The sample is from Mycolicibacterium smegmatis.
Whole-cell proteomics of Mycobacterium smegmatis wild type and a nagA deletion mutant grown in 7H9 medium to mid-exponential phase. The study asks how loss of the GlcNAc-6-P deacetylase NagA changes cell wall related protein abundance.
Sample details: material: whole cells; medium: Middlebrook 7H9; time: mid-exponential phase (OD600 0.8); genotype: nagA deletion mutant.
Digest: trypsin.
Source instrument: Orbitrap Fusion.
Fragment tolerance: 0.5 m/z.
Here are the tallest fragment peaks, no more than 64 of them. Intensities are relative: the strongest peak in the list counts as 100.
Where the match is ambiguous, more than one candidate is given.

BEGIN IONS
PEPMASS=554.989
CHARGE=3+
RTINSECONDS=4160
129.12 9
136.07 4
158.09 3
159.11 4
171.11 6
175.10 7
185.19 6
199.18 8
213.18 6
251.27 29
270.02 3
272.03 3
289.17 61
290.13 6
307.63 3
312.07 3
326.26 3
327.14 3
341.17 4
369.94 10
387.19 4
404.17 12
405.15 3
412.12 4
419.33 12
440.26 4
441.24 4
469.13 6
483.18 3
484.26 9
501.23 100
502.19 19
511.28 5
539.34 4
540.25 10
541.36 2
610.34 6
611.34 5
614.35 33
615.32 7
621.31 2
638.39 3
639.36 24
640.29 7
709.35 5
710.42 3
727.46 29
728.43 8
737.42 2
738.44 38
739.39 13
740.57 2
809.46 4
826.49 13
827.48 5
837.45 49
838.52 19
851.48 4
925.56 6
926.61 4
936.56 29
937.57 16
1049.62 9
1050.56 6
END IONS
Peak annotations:
ion	m/z
b3++	129.12
y1-NH3+	158.09
y1+	175.10
y5++	251.27
y3+	289.17
y6++	307.63
a4+	326.26
b8++	369.94
y4-NH3+	387.19
y4+	404.17
y4+ isotope	405.15
b9++	419.33
y5-NH3+	484.26
y5+	501.23
y5+ isotope	502.19
b6+	540.25
b6+ isotope	541.36
y6+	614.35
y6+ isotope	615.32
b7+	639.36
b7+ isotope	640.29
y7+	727.46
y7+ isotope	728.43
b8+	738.44
b8+ isotope	739.39
y8+	826.49
y8+ isotope	827.48
b9+	837.45
b9+ isotope	838.52
y9+	925.56
y9+ isotope	926.61
b10+	936.56
b10+ isotope	937.57
b11+	1049.62
b11+ isotope	1050.56
Assignment: KAGPDAVVVVLLPDGGR 99%
Share of listed intensity explained: 83%
Protein: Cystathionine beta-synthase (MSMEG_5270, A0R2X8)
Taxon: Mycolicibacterium smegmatis
Precursor neutral mass: 1661.945 Da
Order not shown by the fragments: K1-G3, P4-A6